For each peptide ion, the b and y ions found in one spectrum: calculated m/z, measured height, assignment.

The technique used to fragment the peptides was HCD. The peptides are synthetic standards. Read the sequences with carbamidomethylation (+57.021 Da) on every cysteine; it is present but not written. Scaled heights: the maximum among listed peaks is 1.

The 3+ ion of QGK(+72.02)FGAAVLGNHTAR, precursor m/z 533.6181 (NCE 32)
```
175.119 (0.466) y1+,
186.087 (0.106) b2+,
246.156 (0.056) y2+,
295.650 (0.029) b5++,
328.167 (0.075) y6++,
331.169 (0.057) b6++,
347.204 (0.190) y3+,
384.709 (0.381) y7++,
386.203 (0.120) b3+,
434.243 (0.134) y8++,
469.762 (0.014) y9++,
484.263 (0.158) y4+,
505.281 (0.149) y10++,
533.791 (0.614) y11++,
598.306 (0.160) y5+,
607.325 (0.258) y12++,
655.327 (1.000) y6+,
661.330 (0.014) b6+,
707.383 (0.023) y13++,
735.894 (0.056) y14++,
768.411 (0.856) y7+,
831.436 (0.038) b8+,
867.480 (0.104) y8+,
938.517 (0.071) y9+,
1009.554 (0.009) y10+,
1066.575 (0.030) y11+,
1213.644 (0.013) y12+
```

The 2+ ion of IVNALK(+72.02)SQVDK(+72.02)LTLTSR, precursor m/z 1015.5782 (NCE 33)
```
175.119 (0.313) y1+,
213.160 (0.185) b2+,
262.151 (0.150) y2+,
327.203 (0.294) b3+,
363.199 (0.172) y3+,
398.240 (0.359) b4+,
511.324 (0.143) b5+,
577.330 (0.201) y5+,
690.414 (0.154) y6+,
890.531 (0.159) y7+,
1005.557 (0.319) y8+,
1104.626 (0.296) y9+,
1232.684 (0.203) y10+,
1319.717 (1.000) y11+,
1519.833 (0.448) y12+,
1632.917 (0.155) y13+
```

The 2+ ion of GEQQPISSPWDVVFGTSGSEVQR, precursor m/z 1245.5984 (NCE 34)
```
175.119 (0.434) y1+,
187.071 (0.332) b2+,
303.178 (0.127) y2+,
315.130 (0.526) b3+,
402.246 (0.168) y3+,
443.188 (0.248) b4+,
531.289 (0.095) y4+,
675.342 (0.165) y6+,
740.357 (0.055) b7+,
762.374 (0.377) y7+,
827.389 (0.079) b8+,
863.422 (0.166) y8+,
920.443 (0.798) y9+,
1067.512 (1.000) y10+,
1166.580 (0.846) y11+,
1265.648 (0.613) y12+,
1380.675 (0.294) y13+,
1566.755 (0.094) y14+,
1663.807 (0.918) y15+,
1750.839 (0.332) y16+,
1837.871 (0.308) y17+
```

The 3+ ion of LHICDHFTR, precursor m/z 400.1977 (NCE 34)
```
175.119 (0.794) y1+,
251.150 (0.750) b2+,
276.167 (0.482) y2+,
280.651 (0.337) y4++,
338.164 (0.072) y5++,
364.234 (0.053) b3+,
418.179 (0.496) y6++,
423.235 (1.000) y3+,
474.721 (0.169) y7++,
560.294 (0.757) y4+,
639.292 (0.039) b5+,
675.321 (0.304) y5+,
835.352 (0.683) y6+,
948.436 (0.174) y7+
```

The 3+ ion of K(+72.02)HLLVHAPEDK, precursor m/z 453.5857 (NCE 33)
```
147.113 (0.317) y1+,
244.621 (0.082) y4++,
262.140 (0.753) y2+,
280.140 (0.023) y5++,
338.182 (0.863) b2+,
348.669 (0.215) y6++,
391.182 (0.159) y3+,
398.203 (0.023) y7++,
400.742 (0.347) b6++,
436.261 (0.121) b7++,
451.266 (0.641) b3+,
454.745 (0.055) y8++,
488.235 (1.000) y4+,
511.287 (0.045) y9++,
549.309 (0.028) b9++,
559.272 (0.486) y5+,
564.350 (0.547) b4+,
579.817 (0.059) y10++,
606.822 (0.028) b10++,
663.419 (0.846) b5+,
696.331 (0.170) y6+,
795.400 (0.065) y7+,
800.478 (0.062) b6+,
871.515 (0.069) b7+,
908.484 (0.065) y8+
```

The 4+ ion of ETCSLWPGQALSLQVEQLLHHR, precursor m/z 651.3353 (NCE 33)
```
175.119 (0.472) y1+,
225.122 (0.088) y3++,
231.098 (0.075) b2+,
281.664 (0.026) y4++,
312.178 (0.750) y2+,
338.206 (0.026) y5++,
391.128 (0.091) b3+,
402.235 (0.044) y6++,
424.911 (0.021) y10+++,
449.237 (0.930) y3+,
466.757 (0.125) y7++,
478.160 (0.118) b4+,
516.291 (0.141) y8++,
562.321 (0.580) y4+,
580.320 (0.261) y9++,
591.244 (0.184) b5+,
609.339 (0.515) y16+++,
636.862 (0.320) y10++,
671.366 (0.107) y17+++,
675.405 (0.321) y5+,
680.378 (0.987) y11++,
736.920 (0.726) y12++,
772.439 (0.826) y13++,
777.324 (0.375) b6+,
803.464 (0.511) y6+,
836.468 (0.274) y14++,
864.979 (0.642) y15++,
913.505 (1.000) y16++,
931.398 (0.036) b8+,
932.506 (0.837) y7+,
1006.545 (0.031) y17++,
1031.574 (0.662) y8+,
1130.494 (0.025) b10+,
1159.633 (0.468) y9+,
1272.717 (0.198) y10+,
1359.749 (0.383) y11+,
1472.833 (0.120) y12+,
1543.870 (0.044) y13+
```

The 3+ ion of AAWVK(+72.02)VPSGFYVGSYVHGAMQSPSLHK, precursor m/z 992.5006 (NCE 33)
```
147.113 (0.392) y1+,
284.172 (0.280) y2+,
329.161 (1.000) b3+,
397.256 (0.185) y3+,
428.229 (0.386) b4+,
581.341 (0.476) y5+,
628.345 (0.340) b5+,
1055.530 (0.347) y10+,
1125.044 (0.415) y21++
```